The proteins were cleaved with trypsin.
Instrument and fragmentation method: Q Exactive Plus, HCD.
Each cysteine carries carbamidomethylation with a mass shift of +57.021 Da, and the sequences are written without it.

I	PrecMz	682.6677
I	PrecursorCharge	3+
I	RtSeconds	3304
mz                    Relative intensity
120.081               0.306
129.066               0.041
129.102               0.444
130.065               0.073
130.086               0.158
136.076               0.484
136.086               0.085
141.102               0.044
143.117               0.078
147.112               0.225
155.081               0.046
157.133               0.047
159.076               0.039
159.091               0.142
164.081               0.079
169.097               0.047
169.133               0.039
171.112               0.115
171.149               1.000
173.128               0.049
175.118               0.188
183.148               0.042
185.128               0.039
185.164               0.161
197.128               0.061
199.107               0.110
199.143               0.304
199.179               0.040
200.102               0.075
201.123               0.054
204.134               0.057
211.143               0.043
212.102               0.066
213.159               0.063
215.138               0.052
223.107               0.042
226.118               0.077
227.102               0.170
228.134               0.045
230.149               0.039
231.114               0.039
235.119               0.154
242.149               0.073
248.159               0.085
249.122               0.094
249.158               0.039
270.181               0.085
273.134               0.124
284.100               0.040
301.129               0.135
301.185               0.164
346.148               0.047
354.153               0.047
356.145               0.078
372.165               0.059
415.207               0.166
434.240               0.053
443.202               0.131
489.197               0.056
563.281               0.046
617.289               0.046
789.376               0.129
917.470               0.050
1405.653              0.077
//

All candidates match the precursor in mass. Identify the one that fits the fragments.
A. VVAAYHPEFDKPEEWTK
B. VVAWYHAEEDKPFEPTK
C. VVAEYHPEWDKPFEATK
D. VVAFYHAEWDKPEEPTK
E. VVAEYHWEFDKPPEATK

Answer: A

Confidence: 99%
Peaks accounted for:
120.081,F immonium
129.102,y1-H2O
130.086,y1-NH3
136.076,Y immonium
143.117,int(VA-CO)
147.112,y1
159.091,W immonium
171.112,int(VA)
171.149,a2
199.107,int(PE-CO)
199.143,b2
227.102,int(PE)
230.149,y2-H2O
235.119,int(HP)
242.149,int(VAA)
248.159,y2
270.181,b3
273.134,int(YH-CO)
301.129,int(YH)
356.145,int(PEE)
372.165,int(AYH)
434.240,y3
443.202,int(AAYH)
489.197,int(PEFD)
563.281,y4
617.289,int(PEFDK)
789.376,y6
917.470,y7
1405.653,y11